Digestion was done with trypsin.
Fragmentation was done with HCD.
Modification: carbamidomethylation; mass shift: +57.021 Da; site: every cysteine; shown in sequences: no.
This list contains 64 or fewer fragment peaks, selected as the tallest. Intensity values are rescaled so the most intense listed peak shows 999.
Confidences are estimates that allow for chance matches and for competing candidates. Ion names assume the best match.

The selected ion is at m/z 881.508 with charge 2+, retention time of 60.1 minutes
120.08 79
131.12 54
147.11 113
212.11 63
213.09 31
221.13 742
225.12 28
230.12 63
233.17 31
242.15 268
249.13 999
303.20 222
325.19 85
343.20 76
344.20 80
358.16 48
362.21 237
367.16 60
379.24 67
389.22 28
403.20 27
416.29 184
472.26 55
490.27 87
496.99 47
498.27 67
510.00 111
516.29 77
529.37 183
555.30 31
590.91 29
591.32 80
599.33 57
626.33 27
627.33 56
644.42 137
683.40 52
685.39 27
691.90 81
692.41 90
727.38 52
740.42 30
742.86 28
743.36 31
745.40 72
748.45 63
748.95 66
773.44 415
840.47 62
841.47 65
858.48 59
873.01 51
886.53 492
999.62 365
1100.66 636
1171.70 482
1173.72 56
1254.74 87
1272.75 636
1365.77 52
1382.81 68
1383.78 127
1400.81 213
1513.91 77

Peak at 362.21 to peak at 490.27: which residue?
gap=128.06; residue=glutamine (Q); residue mass=128.06

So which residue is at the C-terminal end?
K (lysine).

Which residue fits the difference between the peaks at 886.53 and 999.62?
The residue mass of leucine or isoleucine (L/I) is 113.08, which matches the gap of 113.09.

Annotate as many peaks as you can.
147.11 → y1 +K
303.20 → y3 +GV
416.29 → y4 +L
529.37 → y5 +I
773.44 → y7 +ED
886.53 → y8 +I
999.62 → y9 +L
1100.66 → y10 +T
1171.70 → y11 +A
1272.75 → y12 +T
1400.81 → y13 +Q
1513.91 → y14 +L
249.13 → b2 +TF
362.21 → b3 +L
490.27 → b4 +Q
591.32 → b5 +T
1254.74 → y12-H2O
1382.81 → y13-H2O
1383.78 → y13-NH3
691.90 → y13-H2O 2+
748.45 → y14-H2O 2+
344.20 → b3-H2O
472.26 → b4-H2O
745.40 → b7-H2O
858.48 → b8-H2O
221.13 → a2
873.01 → precursor-NH3 2+
212.11 → QT-H2O internal
230.12 → QT internal
242.15 → LQ internal
325.19 → LQT-H2O internal
343.20 → LQT internal
358.16 → IED internal
389.22 → FLQ internal
120.08 → imm. F
692.41 → y13-H2O 2+ isotope
748.95 → y14-H2O 2+ isotope

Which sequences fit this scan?
TFLQTATLIEDILGVK, 99%

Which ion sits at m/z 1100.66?
The identity of the m/z 1100.66 peak is y10: the last 10 residues (TLIEDILGVK), charge 1+.